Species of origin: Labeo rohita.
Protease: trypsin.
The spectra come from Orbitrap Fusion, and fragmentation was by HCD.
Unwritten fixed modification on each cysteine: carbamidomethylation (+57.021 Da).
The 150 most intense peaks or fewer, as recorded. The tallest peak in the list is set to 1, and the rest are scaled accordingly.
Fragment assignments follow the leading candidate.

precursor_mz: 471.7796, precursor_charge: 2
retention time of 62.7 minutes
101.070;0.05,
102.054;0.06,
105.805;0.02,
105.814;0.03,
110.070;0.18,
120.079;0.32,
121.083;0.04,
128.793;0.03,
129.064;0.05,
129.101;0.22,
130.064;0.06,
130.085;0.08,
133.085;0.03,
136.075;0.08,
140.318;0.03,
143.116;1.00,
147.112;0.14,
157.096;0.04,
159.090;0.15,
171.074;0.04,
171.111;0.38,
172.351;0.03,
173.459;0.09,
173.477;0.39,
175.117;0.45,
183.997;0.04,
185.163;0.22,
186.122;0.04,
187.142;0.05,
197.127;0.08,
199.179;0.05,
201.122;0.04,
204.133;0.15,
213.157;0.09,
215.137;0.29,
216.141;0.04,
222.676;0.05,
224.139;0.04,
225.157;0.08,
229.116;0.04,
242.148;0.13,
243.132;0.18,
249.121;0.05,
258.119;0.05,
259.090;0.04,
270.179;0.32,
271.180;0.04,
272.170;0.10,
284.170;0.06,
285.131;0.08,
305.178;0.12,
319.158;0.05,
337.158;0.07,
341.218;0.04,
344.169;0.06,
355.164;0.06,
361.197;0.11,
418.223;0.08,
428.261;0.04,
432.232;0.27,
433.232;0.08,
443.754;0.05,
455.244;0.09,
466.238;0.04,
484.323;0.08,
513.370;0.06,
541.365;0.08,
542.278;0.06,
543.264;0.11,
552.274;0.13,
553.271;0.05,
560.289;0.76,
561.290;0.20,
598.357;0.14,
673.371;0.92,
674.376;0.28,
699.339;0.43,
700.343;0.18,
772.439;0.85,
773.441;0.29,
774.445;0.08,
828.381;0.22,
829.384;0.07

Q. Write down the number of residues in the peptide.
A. It contains 8 residues.

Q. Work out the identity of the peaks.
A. 143.116 (a2+); 673.371 (y5+); 772.439 (y6+); 560.289 (y4+); 175.117 (y1+); 171.111 (b2+); 270.179 (b3+); 773.441 (y6+ iso1); 674.376 (y5+ iso1); 432.232 (y3+); 185.163 (internal IV-CO); 561.290 (y4+ iso1); 159.090 (immonium W); 242.148 (internal LQ); 361.197 (y2+); 543.264 (y4-NH3+); 213.157 (internal IV); 774.445 (y6+ iso2); 433.232 (y3+ iso1); 542.278 (y4-H2O+); 344.169 (y2-NH3+); 101.070 (immonium Q); 258.119 (internal AW); 271.180 (b3+ iso1); 341.218 (internal VLQ)

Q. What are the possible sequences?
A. GIVLQAWR, 0.99

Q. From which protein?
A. Mucin-2 (H4Q32_018639, A0ABQ8LCS0), residues 571 to 578.